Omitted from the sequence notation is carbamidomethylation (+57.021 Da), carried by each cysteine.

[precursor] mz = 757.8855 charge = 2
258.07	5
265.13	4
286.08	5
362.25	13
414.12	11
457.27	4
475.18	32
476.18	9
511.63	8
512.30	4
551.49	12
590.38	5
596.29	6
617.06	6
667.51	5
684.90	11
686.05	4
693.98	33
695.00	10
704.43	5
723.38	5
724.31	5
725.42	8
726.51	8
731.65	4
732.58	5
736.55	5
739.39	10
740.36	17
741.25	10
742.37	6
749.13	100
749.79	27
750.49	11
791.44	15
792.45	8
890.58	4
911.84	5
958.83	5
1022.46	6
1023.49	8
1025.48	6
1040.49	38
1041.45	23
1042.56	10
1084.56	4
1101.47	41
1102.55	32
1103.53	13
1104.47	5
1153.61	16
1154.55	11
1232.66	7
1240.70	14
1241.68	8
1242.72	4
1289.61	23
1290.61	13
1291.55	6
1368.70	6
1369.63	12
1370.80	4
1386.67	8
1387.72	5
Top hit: KPGMPNVSNDLSQK
Confidence: confident
Alternative assignments: nothing close
Modifications: none; Error: +0.4 ppm; Explained intensity: 71%; Bond coverage: 11 of 13; From protein: Histone acetyltransferase p300 (EP300, Q09472); Neutral mass: 1513.756 Da; Stretches of unproven order: P5-N6, Q13-K14
Assignments:
258.07 y2-NH3+
265.13 b3-H2O+
362.25 y3+
414.12 b4+
457.27 y4-H2O+
475.18 y4+
476.18 y4+ isotope
551.49 y10++
590.38 y5+
684.90 b13++ or y13-H2O++
693.98 y13++
704.43 y6+
724.31 b7+
749.13 parent-H2O++
791.44 y7+
792.45 y7+ isotope
890.58 y8+
1022.46 b10-H2O+
1023.49 b10-NH3+
1040.49 b10+
1041.45 b10+ isotope
1084.56 y10-NH3+
1101.47 y10+
1102.55 y10+ isotope
1153.61 b11+
1154.55 b11+ isotope
1232.66 y11+
1240.70 b12+
1241.68 b12+ isotope
1289.61 y12+
1290.61 y12+ isotope
1369.63 y13-NH3+
1370.80 y13-NH3+ isotope
1386.67 y13+
1387.72 y13+ isotope

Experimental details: The digesting enzyme was trypsin. Spectra were acquired by CID fragmentation; the instrument was LTQ Orbitrap Elite. MS2 resolution: low (0.5 m/z tolerance).